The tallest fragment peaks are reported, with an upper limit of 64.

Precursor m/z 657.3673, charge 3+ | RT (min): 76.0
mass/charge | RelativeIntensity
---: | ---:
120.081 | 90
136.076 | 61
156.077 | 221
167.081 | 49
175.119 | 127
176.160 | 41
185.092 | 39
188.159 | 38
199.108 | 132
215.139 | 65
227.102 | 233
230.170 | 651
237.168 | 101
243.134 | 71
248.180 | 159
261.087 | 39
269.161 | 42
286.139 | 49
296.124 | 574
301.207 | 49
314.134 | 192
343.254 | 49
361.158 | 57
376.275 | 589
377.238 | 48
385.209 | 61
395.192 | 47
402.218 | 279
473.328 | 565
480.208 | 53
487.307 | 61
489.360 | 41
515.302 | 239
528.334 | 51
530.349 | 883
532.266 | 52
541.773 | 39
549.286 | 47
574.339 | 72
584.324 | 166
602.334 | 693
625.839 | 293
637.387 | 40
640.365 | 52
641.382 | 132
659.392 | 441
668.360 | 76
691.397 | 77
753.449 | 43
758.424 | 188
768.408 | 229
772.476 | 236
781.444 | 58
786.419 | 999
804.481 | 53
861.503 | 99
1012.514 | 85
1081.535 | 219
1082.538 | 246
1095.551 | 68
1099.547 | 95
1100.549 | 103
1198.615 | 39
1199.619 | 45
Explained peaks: y1 +K[+229.1629] (376.28) | y2 +P (473.33) | y2(2+) (237.17) | y3 +G (530.35) | y4 +E (659.39) | y5 +L (772.48) | b2 +[+229.1629]-GD (402.22) | b3 +I (515.30) | b4 +S (602.33) | b6 +PS (786.42) | b8 +PE (1012.51) | b9 +S (1099.55) | b10 +V (1198.62) | y4-H2O (641.38) | b4-H2O (584.32) | b6-H2O (768.41) | b9-H2O (1081.54) | a3 (487.31) | a4 (574.34) | a6 (758.42) | int. SP-H2O (167.08) | int. SP (185.09) | int. PE-CO (199.11) | int. LE-CO (215.14) | int. PE (227.10) | int. LE (243.13) | int. SPE-H2O (296.12) | int. SPE (314.13) | int. ISPS (385.21) | intact tag (230.17) | b9-H2O 13C (1082.54) | b9 13C (1100.55) | b10 13C (1199.62)
Top hit: [+229.1629]-GDISPSPESVLEGPK[+229.1629] (prob. 99%)
Molecular formula: C81[13C]8H146N18[15N]2O29
Error: +1.4 ppm
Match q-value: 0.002
Order not fixed by the main ion series: G1-D2, P5-S6, P7-E8

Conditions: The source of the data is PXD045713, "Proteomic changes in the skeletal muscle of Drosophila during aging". The sample is from Drosophila melanogaster. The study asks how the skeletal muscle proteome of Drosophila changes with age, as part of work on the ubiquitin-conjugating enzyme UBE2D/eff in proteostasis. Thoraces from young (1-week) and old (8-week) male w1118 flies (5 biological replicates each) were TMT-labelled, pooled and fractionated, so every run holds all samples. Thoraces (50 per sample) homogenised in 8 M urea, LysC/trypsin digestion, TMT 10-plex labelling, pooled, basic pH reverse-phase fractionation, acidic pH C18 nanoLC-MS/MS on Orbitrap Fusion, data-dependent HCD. Conditions of this sample: run type: fraction series; strain: w1118; material: thorax (skeletal muscle), male; mixed conditions: age 1 week and 8 weeks; fraction: 8. Digestion: trypsin. Instrument and fragmentation method: Orbitrap Fusion, HCD.